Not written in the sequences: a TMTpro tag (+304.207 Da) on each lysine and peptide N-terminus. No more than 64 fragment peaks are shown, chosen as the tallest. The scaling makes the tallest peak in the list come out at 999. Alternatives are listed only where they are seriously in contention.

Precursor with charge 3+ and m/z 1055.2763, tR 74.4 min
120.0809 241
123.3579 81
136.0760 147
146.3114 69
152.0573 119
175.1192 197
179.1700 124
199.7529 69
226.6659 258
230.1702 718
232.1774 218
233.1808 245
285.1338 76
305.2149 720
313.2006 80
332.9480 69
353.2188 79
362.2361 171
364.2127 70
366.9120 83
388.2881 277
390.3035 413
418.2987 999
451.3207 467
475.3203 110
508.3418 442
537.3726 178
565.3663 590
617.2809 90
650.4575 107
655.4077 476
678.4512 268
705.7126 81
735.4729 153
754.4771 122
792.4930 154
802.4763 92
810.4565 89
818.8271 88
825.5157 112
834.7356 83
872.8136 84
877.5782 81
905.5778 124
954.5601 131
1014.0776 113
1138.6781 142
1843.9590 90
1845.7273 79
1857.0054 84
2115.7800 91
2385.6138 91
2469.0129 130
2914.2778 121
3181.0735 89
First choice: LFIGGLNTETNEKALEAVFGK [near certain]
Elemental formula: C126[13C]21H238N28[15N]6O41
Precursor error: -1.3 ppm
Share of listed intensity explained: 57%
Protein match: RNA-binding motif protein, X chromosome (RBMX, P38159)
Location: 10-30
Taxon: Homo sapiens
Neutral mass: 3162.807 Da
Peak identities: 120.0809 Imm-F, 305.2149 whole tag, 390.3035 a1, 418.2987 b1, 451.3207 y1, 508.3418 y2, 537.3726 a2, 565.3663 b2, 650.4575 a3, 655.4077 y3, 678.4512 b3, 735.4729 b4, 754.4771 y4, 792.4930 b5, 825.5157 y5, 877.5782 a6, 905.5778 b6, 954.5601 y6, 1014.0776 y13-NH3(2+), 1138.6781 y8

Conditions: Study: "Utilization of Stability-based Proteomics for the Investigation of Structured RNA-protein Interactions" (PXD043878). This sample is of Homo sapiens origin. Recorded for this sample: strain: LNCaP; material: nuclear lysate. The protease used was trypsin. Note that the data were acquired on Orbitrap Exploris 480 with HCD fragmentation.